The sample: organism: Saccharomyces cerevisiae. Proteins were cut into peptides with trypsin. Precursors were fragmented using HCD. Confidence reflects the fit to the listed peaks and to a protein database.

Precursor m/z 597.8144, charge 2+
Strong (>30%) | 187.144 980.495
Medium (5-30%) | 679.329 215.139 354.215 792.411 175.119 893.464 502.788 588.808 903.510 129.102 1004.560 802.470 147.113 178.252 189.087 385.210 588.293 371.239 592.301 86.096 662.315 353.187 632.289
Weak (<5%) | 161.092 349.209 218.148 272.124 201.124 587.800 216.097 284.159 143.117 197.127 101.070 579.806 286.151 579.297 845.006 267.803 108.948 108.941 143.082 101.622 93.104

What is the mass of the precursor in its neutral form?
Result 1193.614 Da; calc: (m/z − 1.00728) × 2.

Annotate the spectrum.
147.113 y1 +K | 349.209 y3 +TT | 592.301 y5 +NE | 679.329 y6 +S | 792.411 y7 +L | 893.464 y8 +T | 980.495 y9 +S | 215.139 b2 +TI | 129.102 y1-H2O | 197.127 b2-H2O | 284.159 b3-H2O | 385.210 b4-H2O | 187.144 a2 | 588.808 precursor-H2O++ | 161.092 internal-ST-CO | 189.087 internal-ST | 201.124 internal-IS | 86.096 imm L/I

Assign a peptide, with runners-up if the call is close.
TISTLSNETTK
Chance of being right: 99%

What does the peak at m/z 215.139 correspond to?
The signal at m/z 215.139 corresponds to b2, namely the first 2 residues (TI), charge 1+.